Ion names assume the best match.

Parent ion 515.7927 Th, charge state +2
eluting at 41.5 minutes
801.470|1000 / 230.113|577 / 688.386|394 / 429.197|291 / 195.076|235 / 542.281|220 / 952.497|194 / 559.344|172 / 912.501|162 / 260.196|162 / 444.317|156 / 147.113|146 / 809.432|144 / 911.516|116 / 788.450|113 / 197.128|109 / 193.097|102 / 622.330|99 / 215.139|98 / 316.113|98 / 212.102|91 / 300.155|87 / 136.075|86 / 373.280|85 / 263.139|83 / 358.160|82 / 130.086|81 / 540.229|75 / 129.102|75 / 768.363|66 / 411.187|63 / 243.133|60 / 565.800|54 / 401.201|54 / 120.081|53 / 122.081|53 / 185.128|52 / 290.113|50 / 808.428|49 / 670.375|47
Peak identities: y7 = 801.470; b2 = 230.113; y6 = 688.386; IEDA internal = 429.197; y5 = 559.344; y8-NH3 = 912.501; y2 = 260.196; y4 = 444.317; y1 = 147.113; y8-H2O = 911.516; IE-CO internal = 215.139; EDA internal = 316.113; b2-H2O = 212.102; DAL internal = 300.155; y3 = 373.280; IED internal = 358.160; y1-NH3 = 130.086; y1-H2O = 129.102; IE internal = 243.133; AL internal = 185.128; y6-H2O = 670.375
Best match: TQIEDALIK
Probability correct: 99%
Molecular formula: C45H79N11O16
Monoisotopic mass: 1029.5706 Da
Error: +0.2 ppm
Backbone bonds with an ion: 7 of 8
Observed mass: 1029.571 Da
Stretches of unproven order: T1-Q2

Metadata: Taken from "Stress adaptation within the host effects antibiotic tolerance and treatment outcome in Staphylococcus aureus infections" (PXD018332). The sample was prepared from Staphylococcus aureus. Proteins were cut into peptides with trypsin. Instrument = Q Exactive.